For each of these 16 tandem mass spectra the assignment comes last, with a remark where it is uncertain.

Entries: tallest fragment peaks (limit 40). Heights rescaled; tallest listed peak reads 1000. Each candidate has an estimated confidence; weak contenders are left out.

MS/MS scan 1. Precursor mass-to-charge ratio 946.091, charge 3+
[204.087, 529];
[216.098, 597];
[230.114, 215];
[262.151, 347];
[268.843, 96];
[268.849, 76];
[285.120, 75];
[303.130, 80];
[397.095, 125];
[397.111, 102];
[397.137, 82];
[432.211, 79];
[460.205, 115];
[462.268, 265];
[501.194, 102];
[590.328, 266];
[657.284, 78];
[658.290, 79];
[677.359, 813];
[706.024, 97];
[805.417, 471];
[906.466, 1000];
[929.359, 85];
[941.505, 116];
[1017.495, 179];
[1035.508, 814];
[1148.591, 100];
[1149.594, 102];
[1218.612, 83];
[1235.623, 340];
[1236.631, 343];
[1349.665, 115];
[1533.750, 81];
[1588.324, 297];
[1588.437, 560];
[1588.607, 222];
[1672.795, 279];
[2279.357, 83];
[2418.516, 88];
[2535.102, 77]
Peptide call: SQSSEGVSSLSSS[+79.9663]PSNSLETQSQSLSR [toss-up] or SQSSEGVS[+79.9663]SLSSSPSNSLETQSQSLSR [long shot] or SQSSEGVSS[+79.9663]LSSSPSNSLETQSQSLSR [long shot] or SQSS[+79.9663]EGVSSLSSSPSNSLETQSQSLSR [long shot]
Peaks accounted for for the first candidate: {"216.098": "b2", "230.114": "int. TQ", "262.151": "y2", "285.120": "b3-H2O", "303.130": "b3", "462.268": "y4", "501.194": "b5-H2O", "590.328": "y5", "657.284": "b7-H2O", "677.359": "y6", "805.417": "y7", "906.466": "y8", "1017.495": "y9-H2O", "1035.508": "y9", "1148.591": "y10", "1149.594": "y10 M+1", "1235.623": "y11", "1236.631": "y11 M+1", "1349.665": "y12", "1533.750": "y14"}

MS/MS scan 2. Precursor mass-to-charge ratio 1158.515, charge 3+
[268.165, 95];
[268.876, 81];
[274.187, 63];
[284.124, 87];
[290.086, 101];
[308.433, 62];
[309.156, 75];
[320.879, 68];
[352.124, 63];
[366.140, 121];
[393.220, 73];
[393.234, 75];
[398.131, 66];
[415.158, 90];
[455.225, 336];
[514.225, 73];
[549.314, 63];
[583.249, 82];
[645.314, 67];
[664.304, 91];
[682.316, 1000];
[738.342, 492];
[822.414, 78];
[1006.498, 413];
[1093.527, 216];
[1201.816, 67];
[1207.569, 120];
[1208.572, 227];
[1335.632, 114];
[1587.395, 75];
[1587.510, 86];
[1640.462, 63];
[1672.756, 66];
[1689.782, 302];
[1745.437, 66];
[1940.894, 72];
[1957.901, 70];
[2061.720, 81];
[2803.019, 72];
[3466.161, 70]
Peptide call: GGQGDPAVPTQQPADPST[+79.9663]PEQQNSPSGSEQFVR [long shot] or GGQGDPAVPTQQPADPS[+79.9663]TPEQQNSPSGSEQFVR [long shot] or GGQGDPAVPT[+79.9663]QQPADPSTPEQQNSPSGSEQFVR [long shot]
From protein: Zinc finger protein 185 (ZNF185, O15231)
Peaks accounted for for the first candidate: {"268.165": "int. PAV", "274.187": "y2", "284.124": "int. DPA", "398.131": "b5-NH3", "415.158": "b5", "455.225": "y8^2+", "549.314": "y4", "583.249": "b7", "664.304": "b8-H2O", "682.316": "b8", "822.414": "y7", "1006.498": "y9", "1093.527": "y10", "1207.569": "y11", "1335.632": "y12", "1672.756": "y15-NH3", "1689.782": "y15"}

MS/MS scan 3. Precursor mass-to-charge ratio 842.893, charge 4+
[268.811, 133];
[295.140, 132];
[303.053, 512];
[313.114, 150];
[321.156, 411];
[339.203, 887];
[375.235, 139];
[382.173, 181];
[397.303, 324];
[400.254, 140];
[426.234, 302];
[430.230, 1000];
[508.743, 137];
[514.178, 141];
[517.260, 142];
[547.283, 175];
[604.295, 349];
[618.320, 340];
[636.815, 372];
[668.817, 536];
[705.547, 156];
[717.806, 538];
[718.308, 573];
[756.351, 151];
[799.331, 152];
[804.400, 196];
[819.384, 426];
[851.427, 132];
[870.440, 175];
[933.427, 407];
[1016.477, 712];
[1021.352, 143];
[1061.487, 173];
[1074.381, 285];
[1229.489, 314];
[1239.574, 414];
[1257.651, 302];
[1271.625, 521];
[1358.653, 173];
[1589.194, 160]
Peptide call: DSQSPLQIPQSSPEGDDTQSPLQNSQSSPEGK [very likely]
Calculated monoisotopic mass: 3367.5288 Da | From protein: Melanoma-associated antigen C1 (MAGEC1, O60732) | Order not fixed by the main ion series: D1-Q7, I8-Q19, P21-L22, S25-Q26, P29-K32
Peaks accounted for: {"313.114": "b3-H2O", "339.203": "int. PLQ", "426.234": "int. QSPL", "430.230": "y4", "514.178": "int. PEGDD", "517.260": "y5", "604.295": "y6", "756.351": "b7", "819.384": "y8", "851.427": "b8-H2O", "933.427": "y9", "1061.487": "y10", "1271.625": "y12", "1358.653": "y13"}

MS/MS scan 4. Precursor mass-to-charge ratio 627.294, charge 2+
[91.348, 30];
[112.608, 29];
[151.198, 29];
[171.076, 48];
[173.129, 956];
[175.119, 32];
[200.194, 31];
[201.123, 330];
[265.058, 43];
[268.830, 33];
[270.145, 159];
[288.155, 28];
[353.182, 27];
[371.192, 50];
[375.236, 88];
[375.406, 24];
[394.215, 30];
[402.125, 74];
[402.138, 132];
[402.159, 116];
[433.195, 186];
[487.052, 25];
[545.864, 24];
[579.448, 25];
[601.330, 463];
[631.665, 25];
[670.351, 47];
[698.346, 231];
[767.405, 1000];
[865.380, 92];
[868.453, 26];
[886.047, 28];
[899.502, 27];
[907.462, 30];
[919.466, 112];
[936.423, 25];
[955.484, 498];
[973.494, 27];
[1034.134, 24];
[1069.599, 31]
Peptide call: SISTPS[+79.9663]PESLR [near certain]
Calculated monoisotopic mass: 1252.5700 Da | From protein: EZH inhibitory protein (EZHIP, Q86X51) | Order not fixed by the main ion series: S1-I2, P5-S6, P7-E8, S9-L10
Peaks accounted for: {"173.129": "a2", "175.119": "y1", "201.123": "b2", "265.058": "int. PS[+79.9663]", "270.145": "b3-H2O", "288.155": "b3", "371.192": "b4-H2O", "375.236": "y3", "433.195": "y7^2+", "601.330": "y5", "670.351": "y6-H3PO4", "767.405": "y7-H3PO4", "865.380": "y7", "868.453": "y8-H3PO4", "955.484": "y9-H3PO4"}

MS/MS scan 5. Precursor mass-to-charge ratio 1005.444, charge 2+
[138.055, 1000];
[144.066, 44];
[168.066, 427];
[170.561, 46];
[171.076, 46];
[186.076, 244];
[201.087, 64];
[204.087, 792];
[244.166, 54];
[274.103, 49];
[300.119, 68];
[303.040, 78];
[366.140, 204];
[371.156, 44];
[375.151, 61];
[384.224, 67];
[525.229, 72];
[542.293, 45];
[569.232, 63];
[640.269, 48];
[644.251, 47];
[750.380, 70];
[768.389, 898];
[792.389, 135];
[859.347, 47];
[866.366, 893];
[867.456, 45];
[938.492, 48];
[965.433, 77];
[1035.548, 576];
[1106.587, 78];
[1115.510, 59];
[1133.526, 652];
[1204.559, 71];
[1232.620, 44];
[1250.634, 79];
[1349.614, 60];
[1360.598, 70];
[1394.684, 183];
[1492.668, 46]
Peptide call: AETSEGSGSAPAVPEASAS[+79.9663]PK [very likely]
Calculated monoisotopic mass: 2008.8627 Da | From protein: Methyl-CpG-binding protein 2 (MECP2, P51608) | Order not fixed by the main ion series: A1-E2, T3-E5, G6-S9, P11-A12, P14-E15, S17-S19, P20-K21
Peaks accounted for: {"201.087": "b2", "244.166": "y2", "274.103": "int. SEG", "371.156": "b4-H2O", "375.151": "int. TSEG", "384.224": "y4-H3PO4", "542.293": "y6-H3PO4", "569.232": "y5", "640.269": "y6", "644.251": "b7-H2O", "768.389": "y8-H3PO4", "859.347": "b10-H2O", "866.366": "y8", "867.456": "y9-H3PO4", "938.492": "y10-H3PO4", "965.433": "y9", "1035.548": "y11-H3PO4", "1106.587": "y12-H3PO4", "1115.510": "y11-H2O", "1133.526": "y11", "1204.559": "y12", "1250.634": "y14-H3PO4", "1394.684": "y16-H3PO4", "1492.668": "y16"}

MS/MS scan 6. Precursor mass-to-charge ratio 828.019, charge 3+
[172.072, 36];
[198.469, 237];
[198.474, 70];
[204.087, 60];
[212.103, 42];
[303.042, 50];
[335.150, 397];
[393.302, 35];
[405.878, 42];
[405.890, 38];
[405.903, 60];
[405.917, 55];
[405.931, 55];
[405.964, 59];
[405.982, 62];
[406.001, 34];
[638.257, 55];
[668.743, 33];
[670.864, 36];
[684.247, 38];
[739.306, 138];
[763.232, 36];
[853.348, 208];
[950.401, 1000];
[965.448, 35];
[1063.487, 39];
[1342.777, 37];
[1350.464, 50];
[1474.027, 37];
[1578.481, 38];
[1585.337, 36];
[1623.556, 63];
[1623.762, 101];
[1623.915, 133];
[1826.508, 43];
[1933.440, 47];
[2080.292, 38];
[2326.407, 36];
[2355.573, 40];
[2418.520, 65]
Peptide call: GNNFTANQNNDDNIPNTTSDC[+57.0215]R [very likely]
Calculated monoisotopic mass: 2481.0211 Da | From protein: Zinc finger and BTB domain-containing protein 5 (ZBTB5, O15062) | Order not fixed by the main ion series: G1-N2, N3-N13, T18-D20, C21-R22
Peaks accounted for: {"172.072": "b2", "212.103": "int. PN", "335.150": "y2", "638.257": "y5", "739.306": "y6", "853.348": "y7", "950.401": "y8", "1063.487": "y9"}

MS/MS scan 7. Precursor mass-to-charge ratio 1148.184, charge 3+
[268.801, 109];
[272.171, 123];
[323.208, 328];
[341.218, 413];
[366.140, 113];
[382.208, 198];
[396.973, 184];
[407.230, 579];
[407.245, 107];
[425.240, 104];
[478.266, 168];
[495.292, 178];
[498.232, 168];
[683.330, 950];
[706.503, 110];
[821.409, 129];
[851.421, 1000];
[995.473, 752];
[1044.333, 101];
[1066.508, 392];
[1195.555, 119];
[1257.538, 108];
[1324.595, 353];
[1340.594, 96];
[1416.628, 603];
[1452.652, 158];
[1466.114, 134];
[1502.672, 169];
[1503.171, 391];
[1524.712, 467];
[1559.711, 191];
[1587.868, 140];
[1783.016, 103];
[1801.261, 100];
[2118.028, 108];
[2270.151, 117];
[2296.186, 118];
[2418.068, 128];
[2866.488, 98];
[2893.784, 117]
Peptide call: QVLTAPGS[+79.9663]AGQPRSEDEDSLEEAGSPAPGPC[+57.0215]PR [toss-up] or QVLTAPGSAGQPRS[+79.9663]EDEDSLEEAGSPAPGPC[+57.0215]PR [long shot] or QVLTAPGSAGQPRSEDEDS[+79.9663]LEEAGSPAPGPC[+57.0215]PR [long shot]
From protein: Kelch domain-containing protein 4 (KLHDC4, Q8TBB5)
Peaks accounted for for the first candidate: {"272.171": "y2", "323.208": "b3-H2O", "341.218": "b3", "425.240": "b4-NH3", "495.292": "b5-H2O", "683.330": "y6", "851.421": "y8", "995.473": "y10", "1066.508": "y11", "1195.555": "y12", "1324.595": "y13", "1416.628": "y28-H3PO4^2+", "1502.672": "y30-H3PO4^2+", "1503.171": "y30-H3PO4^2+ M+1", "1524.712": "y15", "1559.711": "b15"}

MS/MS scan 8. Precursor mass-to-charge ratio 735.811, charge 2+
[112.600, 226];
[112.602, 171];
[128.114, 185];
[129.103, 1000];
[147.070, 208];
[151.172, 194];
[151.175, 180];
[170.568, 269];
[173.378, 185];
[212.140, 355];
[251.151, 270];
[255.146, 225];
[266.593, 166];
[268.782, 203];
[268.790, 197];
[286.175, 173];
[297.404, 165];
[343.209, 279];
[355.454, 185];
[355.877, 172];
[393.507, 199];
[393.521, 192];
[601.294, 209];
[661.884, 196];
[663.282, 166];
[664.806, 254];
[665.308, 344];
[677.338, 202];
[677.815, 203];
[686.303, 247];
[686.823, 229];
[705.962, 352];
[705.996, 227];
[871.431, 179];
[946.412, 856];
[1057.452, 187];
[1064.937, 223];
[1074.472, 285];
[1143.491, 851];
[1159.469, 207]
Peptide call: KTS[+79.9663]QSEEEEAPR [very likely]
Calculated monoisotopic mass: 1469.6035 Da | From protein: [F-actin]-monooxygenase MICAL3 (MICAL3, Q7RTP6) | Order not fixed by the main ion series: K1-S3, S5-E7, A10-R12
Peaks accounted for: {"212.140": "b2-H2O", "255.146": "y2-NH3", "343.209": "y3", "601.294": "y5", "686.823": "precursor-H3PO4^2+", "946.412": "y8", "1057.452": "y9-NH3", "1074.472": "y9", "1143.491": "y10-H3PO4"}

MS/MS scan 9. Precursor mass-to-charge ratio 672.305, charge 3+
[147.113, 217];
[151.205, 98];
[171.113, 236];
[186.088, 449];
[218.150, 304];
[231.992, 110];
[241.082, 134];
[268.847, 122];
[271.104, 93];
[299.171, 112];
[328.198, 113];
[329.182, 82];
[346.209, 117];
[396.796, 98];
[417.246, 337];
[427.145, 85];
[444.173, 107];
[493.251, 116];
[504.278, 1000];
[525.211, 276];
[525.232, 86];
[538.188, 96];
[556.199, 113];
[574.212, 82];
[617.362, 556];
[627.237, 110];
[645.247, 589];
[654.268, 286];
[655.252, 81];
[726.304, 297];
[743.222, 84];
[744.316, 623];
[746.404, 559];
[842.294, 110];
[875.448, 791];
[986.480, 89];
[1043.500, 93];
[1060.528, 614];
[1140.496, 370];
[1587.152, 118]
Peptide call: S[+79.9663]NSSSEAVLGQEELSAQAK [toss-up] or SNS[+79.9663]SSEAVLGQEELSAQAK [long shot] or SNSSS[+79.9663]EAVLGQEELSAQAK [long shot] or SNSS[+79.9663]SEAVLGQEELSAQAK [long shot]
From protein: Rab11 family-interacting protein 5 (RAB11FIP5, Q9BXF6)
Peaks accounted for for the first candidate: {"147.113": "y1", "171.113": "int. AV", "186.088": "int. GQ", "218.150": "y2", "271.104": "b3-H3PO4", "299.171": "int. LGQ", "328.198": "y3-H2O", "329.182": "y3-NH3", "346.209": "y3", "417.246": "y4", "444.173": "int. GQEE", "493.251": "y9-H2O^2+", "504.278": "y5", "574.212": "b6-H3PO4", "617.362": "y6", "645.247": "b7-H3PO4", "743.222": "b7", "744.316": "b8-H3PO4", "746.404": "y7", "842.294": "b8", "875.448": "y8", "986.480": "y9-NH3", "1043.500": "y10-NH3", "1060.528": "y10"}

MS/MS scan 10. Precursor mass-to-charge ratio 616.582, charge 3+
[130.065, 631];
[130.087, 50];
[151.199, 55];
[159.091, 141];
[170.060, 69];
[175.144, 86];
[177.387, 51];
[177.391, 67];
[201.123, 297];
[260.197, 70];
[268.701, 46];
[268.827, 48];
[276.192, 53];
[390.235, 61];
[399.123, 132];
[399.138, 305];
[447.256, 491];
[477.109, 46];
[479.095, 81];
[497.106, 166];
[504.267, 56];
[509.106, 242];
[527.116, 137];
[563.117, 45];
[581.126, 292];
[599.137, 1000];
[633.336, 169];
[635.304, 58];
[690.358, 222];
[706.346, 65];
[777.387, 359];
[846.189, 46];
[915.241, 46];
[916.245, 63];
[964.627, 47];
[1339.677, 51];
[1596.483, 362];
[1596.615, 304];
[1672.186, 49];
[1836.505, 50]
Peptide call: DIGS[+79.9663]ESTEDQAMEDIK [toss-up] or DIGSES[+79.9663]TEDQAMEDIK [long shot] or DIGSEST[+79.9663]EDQAMEDIK [long shot]
From protein: Alpha-S1-casein (CSN1S1, P02662)
Peaks accounted for for the first candidate: {"130.087": "y1-NH3", "201.123": "a2", "260.197": "y2", "504.267": "y4", "635.304": "y5", "706.346": "y6"}

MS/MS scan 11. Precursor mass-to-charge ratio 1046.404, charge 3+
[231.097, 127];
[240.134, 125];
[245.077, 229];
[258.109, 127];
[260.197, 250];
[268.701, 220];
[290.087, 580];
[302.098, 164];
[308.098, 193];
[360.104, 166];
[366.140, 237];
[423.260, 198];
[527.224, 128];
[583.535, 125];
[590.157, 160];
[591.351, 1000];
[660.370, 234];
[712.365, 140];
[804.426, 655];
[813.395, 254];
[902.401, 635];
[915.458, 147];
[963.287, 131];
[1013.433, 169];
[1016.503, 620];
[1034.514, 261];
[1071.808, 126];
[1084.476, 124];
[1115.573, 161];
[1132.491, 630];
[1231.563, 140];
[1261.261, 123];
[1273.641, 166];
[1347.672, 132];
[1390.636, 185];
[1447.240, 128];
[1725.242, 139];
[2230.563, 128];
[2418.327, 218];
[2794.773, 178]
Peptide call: GEADDEDDDEDGQDNQGTVTEGSS[+79.9663]PAYLK [very likely]
Calculated monoisotopic mass: 3136.1790 Da | From protein: Protein polybromo-1 (PBRM1, Q86U86) | Order not fixed by the main ion series: G1-A3, D4-T18, T20-E21, G22-S24, P25-A26, L28-K29
Peaks accounted for: {"231.097": "int. TE", "245.077": "int. DE", "258.109": "b3", "260.197": "y2", "302.098": "int. ADD", "360.104": "int. DDE", "423.260": "y3", "591.351": "y5", "660.370": "y6-H3PO4", "804.426": "y8-H3PO4", "902.401": "y8", "1013.433": "y9-H2O", "1034.514": "y10-H3PO4", "1132.491": "y10", "1231.563": "y11"}

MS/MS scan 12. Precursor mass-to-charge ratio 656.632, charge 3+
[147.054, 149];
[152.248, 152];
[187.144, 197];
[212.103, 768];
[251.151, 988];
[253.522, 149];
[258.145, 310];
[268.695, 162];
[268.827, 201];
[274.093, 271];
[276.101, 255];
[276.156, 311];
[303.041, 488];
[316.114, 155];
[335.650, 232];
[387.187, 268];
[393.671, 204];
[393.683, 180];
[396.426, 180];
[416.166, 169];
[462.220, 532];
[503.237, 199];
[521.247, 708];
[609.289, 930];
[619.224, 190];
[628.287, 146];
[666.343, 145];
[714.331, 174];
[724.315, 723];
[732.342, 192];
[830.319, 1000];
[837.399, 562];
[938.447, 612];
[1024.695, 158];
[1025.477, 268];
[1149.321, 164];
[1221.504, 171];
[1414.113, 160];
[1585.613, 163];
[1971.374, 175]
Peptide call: LHS[+79.9663]SNPNLSTLDFGEEK [toss-up] or LHSS[+79.9663]NPNLSTLDFGEEK [toss-up]
From protein: Oxysterol-binding protein-related protein 3 (OSBPL3, Q9H4L5)
Peaks accounted for for the first candidate: {"212.103": "int. NP", "251.151": "b2", "258.145": "y2-H2O", "276.156": "y2", "316.114": "int. GEE", "387.187": "y3-H2O", "462.220": "y4", "521.247": "b5-H3PO4", "609.289": "y5", "619.224": "b5", "724.315": "y6", "830.319": "b7", "837.399": "y7", "938.447": "y8", "1025.477": "y9"}

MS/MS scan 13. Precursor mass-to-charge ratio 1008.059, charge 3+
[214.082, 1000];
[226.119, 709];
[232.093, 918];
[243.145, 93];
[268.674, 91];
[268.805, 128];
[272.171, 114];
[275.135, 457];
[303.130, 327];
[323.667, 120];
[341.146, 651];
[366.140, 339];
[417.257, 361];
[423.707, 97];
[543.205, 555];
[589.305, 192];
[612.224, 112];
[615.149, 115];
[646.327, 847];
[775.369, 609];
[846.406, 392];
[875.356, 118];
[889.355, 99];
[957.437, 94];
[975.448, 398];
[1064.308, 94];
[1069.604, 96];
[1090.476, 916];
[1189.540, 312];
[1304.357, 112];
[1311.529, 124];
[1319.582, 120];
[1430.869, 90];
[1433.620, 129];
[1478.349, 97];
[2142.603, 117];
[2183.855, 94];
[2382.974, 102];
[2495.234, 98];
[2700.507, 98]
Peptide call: SSGAPQDSDSSATC[+57.0215]S[+79.9663]ADEVDEAEGGDKNR [long shot] or SSGAPQDS[+79.9663]DSSATC[+57.0215]SADEVDEAEGGDKNR [long shot] or SSGAPQDSDS[+79.9663]SATC[+57.0215]SADEVDEAEGGDKNR [long shot] or SSGAPQDSDSS[+79.9663]ATC[+57.0215]SADEVDEAEGGDKNR [long shot]
Peaks accounted for for the first candidate: {"214.082": "b3-H2O", "226.119": "int. PQ", "232.093": "b3", "243.145": "int. KN", "275.135": "a4", "303.130": "b4", "323.667": "y6^2+", "341.146": "int. PQD", "417.257": "y3", "423.707": "y8^2+", "543.205": "int. PQDSD", "589.305": "y5", "646.327": "y6", "775.369": "y7", "846.406": "y8", "957.437": "y9-H2O", "975.448": "y9", "1090.476": "y10", "1189.540": "y11", "1311.529": "y25-H3PO4^2+", "1433.620": "y13"}

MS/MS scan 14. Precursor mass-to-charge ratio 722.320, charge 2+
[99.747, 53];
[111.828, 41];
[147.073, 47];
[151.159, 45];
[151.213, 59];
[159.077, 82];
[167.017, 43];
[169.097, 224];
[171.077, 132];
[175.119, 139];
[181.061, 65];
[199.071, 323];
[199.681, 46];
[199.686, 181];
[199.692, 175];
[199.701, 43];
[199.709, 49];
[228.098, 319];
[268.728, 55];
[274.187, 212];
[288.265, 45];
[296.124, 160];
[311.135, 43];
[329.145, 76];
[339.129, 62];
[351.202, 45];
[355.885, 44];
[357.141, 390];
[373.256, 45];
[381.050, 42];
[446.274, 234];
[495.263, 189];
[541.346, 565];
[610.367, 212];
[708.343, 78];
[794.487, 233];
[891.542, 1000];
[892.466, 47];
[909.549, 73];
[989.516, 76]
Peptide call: TGS[+79.9663]EPALS[+79.9663]PAVVR [very likely]
Calculated monoisotopic mass: 1442.6208 Da | From protein: Breast cancer anti-estrogen resistance protein 3 (BCAR3, O75815) | Order not fixed by the main ion series: T1-G2, S3-E4, A6-L7, P9-A10
Peaks accounted for: {"159.077": "b2", "169.097": "int. PA", "175.119": "y1", "228.098": "b3-H3PO4", "274.187": "y2", "357.141": "b4-H3PO4", "373.256": "y3", "446.274": "y9-H3PO4^2+", "495.263": "y9^2+", "541.346": "y5", "610.367": "y6-H3PO4", "708.343": "y6", "794.487": "y8-H3PO4", "891.542": "y9-H3PO4", "892.466": "y8", "989.516": "y9"}

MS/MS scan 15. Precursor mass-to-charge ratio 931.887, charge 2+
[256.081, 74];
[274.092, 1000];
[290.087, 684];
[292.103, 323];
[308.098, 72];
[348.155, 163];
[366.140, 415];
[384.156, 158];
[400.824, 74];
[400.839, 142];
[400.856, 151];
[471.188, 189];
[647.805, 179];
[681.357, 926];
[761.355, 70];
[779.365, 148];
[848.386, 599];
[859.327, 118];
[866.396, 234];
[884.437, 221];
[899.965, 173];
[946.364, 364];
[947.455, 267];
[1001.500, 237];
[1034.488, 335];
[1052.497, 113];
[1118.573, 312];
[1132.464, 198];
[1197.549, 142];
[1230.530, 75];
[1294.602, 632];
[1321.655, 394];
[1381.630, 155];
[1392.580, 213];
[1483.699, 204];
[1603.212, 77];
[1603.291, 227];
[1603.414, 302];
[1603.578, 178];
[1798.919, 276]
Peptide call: GYYSPYSVSGSGSTAGS[+79.9663]R [long shot] or GYYSPYSVSGSGS[+79.9663]TAGSR [long shot] or GYYSPYSVSGS[+79.9663]GSTAGSR [long shot] or GYYSPYSVSGSGST[+79.9663]AGSR [long shot]
Peaks accounted for for the first candidate: {"348.155": "int. YSP", "384.156": "b3", "471.188": "b4", "647.805": "y14-H3PO4^2+", "761.355": "y9-H3PO4", "848.386": "y10-H3PO4", "859.327": "y9", "946.364": "y10", "947.455": "y11-H3PO4", "1034.488": "y12-H3PO4", "1132.464": "y12", "1197.549": "y13-H3PO4", "1294.602": "y14-H3PO4", "1381.630": "y15-H3PO4", "1392.580": "y14"}

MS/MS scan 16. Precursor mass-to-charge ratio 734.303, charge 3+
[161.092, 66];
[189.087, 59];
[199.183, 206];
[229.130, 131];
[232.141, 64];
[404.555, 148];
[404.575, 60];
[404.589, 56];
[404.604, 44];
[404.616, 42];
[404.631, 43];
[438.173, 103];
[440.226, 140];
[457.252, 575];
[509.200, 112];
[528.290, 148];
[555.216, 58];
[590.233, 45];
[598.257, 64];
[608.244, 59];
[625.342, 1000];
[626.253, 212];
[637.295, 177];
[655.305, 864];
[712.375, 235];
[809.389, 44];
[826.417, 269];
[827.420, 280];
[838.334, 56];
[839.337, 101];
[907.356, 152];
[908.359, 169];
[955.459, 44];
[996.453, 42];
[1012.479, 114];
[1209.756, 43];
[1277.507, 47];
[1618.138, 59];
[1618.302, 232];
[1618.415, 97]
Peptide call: TSGGDHAPDS[+79.9663]PSGENSPAPQGR [very likely] or TSGGDHAPDSPS[+79.9663]GENSPAPQGR [long shot]
Calculated monoisotopic mass: 2199.8818 Da | From protein: Structure-specific endonuclease subunit MUS81 (MUS81, Q96NY9) | Order not fixed by the main ion series: T1-S2, G3-H6, P8-D9, S10-S12, P19-Q20, G21-R22
Peaks accounted for for the first candidate: {"161.092": "a2", "189.087": "b2", "229.130": "y4^2+", "232.141": "y2", "440.226": "y4-NH3", "457.252": "y4", "528.290": "y5", "555.216": "b6", "598.257": "a7", "608.244": "b7-H2O", "625.342": "y6", "626.253": "b7", "712.375": "y7", "809.389": "y8-NH3", "826.417": "y8", "827.420": "y8 M+1", "838.334": "b9", "907.356": "b10-H3PO4", "908.359": "b10-H3PO4 M+1", "955.459": "y9", "1012.479": "y10", "1277.507": "b14-H3PO4"}

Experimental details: Source species: Homo sapiens. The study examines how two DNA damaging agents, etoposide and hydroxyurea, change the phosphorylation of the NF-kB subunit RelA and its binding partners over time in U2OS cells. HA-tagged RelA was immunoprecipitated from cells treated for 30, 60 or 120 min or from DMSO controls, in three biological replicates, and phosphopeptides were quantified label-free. Anti-HA immunoprecipitation of HA-RelA from U2OS lysates, trypsin digestion, TiO2 phosphopeptide enrichment; nanoLC C18 80 min gradient on Q Exactive HF, DDA top 10; Progenesis QI label-free, MASCOT/Proteome Discoverer search. Enzymatic digestion was performed using trypsin. The peptide ions were fragmented by CID; the mass spectrometer was Q Exactive HF.